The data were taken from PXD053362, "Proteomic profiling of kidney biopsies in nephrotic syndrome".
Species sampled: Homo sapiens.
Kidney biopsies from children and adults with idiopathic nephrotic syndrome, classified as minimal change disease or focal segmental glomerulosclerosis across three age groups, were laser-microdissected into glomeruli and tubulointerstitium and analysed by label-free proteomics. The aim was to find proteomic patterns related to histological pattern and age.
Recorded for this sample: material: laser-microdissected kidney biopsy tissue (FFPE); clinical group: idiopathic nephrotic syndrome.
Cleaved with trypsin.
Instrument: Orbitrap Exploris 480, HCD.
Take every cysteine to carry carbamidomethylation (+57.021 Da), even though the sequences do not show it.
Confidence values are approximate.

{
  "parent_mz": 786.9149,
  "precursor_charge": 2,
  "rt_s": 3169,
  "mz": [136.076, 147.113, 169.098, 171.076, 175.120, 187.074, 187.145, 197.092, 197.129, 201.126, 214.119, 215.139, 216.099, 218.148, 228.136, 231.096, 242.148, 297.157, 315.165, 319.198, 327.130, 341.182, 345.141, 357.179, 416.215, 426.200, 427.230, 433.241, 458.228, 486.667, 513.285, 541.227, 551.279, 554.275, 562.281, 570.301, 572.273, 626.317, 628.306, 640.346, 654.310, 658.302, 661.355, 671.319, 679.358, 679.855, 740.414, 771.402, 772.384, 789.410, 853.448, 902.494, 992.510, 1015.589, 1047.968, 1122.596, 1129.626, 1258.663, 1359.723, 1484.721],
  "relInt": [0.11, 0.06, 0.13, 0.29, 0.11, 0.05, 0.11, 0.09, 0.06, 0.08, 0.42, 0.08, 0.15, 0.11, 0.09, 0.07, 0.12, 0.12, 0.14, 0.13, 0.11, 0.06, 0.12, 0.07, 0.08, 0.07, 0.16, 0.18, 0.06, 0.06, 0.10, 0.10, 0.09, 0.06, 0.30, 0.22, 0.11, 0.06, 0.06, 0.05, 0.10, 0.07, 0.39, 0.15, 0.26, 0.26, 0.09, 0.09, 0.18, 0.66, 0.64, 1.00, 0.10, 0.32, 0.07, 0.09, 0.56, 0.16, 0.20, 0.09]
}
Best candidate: unidentified
Observed mass: 1571.815 Da